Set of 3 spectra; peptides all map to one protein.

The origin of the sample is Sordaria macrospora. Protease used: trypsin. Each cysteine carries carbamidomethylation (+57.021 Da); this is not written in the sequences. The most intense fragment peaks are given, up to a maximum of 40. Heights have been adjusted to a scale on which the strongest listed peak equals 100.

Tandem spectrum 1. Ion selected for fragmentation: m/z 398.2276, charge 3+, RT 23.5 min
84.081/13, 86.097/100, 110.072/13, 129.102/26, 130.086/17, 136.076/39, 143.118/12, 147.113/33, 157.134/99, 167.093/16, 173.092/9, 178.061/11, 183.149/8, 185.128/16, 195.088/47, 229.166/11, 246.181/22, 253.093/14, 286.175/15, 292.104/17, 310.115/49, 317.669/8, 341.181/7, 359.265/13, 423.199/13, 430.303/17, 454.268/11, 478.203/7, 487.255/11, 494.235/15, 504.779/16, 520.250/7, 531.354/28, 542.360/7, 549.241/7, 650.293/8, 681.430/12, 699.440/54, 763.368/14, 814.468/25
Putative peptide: AIGHDPATALVK (0.99)
Fragment assignments: 147.113 -> y1 | 246.181 -> y2 | 359.265 -> y3 | 430.303 -> y4 | 531.354 -> y5 | 699.440 -> y7 | 814.468 -> y8 | 504.779 -> y10++ | 185.128 -> b2 | 494.235 -> b5 | 763.368 -> b8 | 129.102 -> y1-H2O | 130.086 -> y1-NH3 | 681.430 -> y7-H2O | 157.134 -> a2 | 167.093 -> internal GH-CO | 173.092 -> internal AT | 195.088 -> internal GH | 253.093 -> internal HD | 286.175 -> internal TAL | 310.115 -> internal GHD | 341.181 -> internal PATA | 423.199 -> internal IGHD | 454.268 -> internal PATAL | 84.081 -> imm K-NH3 | 86.097 -> imm L/I | 110.072 -> imm H

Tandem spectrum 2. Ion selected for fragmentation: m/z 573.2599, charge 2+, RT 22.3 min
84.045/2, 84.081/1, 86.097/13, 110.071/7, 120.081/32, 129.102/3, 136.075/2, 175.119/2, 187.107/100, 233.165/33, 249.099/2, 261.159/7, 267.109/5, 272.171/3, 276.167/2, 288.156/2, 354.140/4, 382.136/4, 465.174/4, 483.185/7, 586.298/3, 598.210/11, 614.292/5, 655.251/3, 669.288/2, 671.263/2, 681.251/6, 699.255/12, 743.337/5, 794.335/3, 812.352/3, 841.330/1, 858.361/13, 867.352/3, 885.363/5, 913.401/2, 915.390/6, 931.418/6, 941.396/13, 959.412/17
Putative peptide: FLSEHEDTPA (0.99)
Fragment assignments: 187.107 -> y2 | 288.156 -> y3 | 669.288 -> y6 | 885.363 -> y8 | 261.159 -> b2 | 614.292 -> b5 | 743.337 -> b6 | 858.361 -> b7 | 959.412 -> b8 | 867.352 -> y8-H2O | 941.396 -> b8-H2O | 233.165 -> a2 | 586.298 -> a5 | 931.418 -> a8 | 249.099 -> internal EH-H2O | 267.109 -> internal EH | 354.140 -> internal SEH | 382.136 -> internal HED | 483.185 -> internal SEHE | 84.045 -> imm E-H2O | 86.097 -> imm L/I | 110.071 -> imm H | 120.081 -> imm F

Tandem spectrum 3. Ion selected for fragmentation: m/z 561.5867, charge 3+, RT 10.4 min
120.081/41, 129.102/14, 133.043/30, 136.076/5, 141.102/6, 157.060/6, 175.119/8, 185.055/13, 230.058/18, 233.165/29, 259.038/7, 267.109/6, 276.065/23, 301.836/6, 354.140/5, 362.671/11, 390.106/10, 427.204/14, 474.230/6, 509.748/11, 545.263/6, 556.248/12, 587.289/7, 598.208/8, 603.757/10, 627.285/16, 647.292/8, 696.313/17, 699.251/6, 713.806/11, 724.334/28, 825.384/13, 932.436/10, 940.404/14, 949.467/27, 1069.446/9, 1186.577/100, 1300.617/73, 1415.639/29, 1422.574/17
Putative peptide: FLSEHEDTPAEHRD (0.99)
Fragment assignments: 427.204 -> y3 | 556.248 -> y4 | 627.285 -> y5 | 724.334 -> y6 | 362.671 -> y6++ | 825.384 -> y7 | 940.404 -> y8 | 1069.446 -> y9 | 603.757 -> y10++ | 1422.574 -> y12 | 233.165 -> a2 | 354.140 -> internal SEH | 120.081 -> imm F

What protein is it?
Thioredoxin reductase (SMACR_01623, A0A8S9A557).

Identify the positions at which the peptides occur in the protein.
AIGHDPATALVK (246-257), FLSEHEDTPA (313-322), FLSEHEDTPAEHRD (313-326).

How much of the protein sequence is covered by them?
The protein has 334 residues and they cover 26 of them (8%).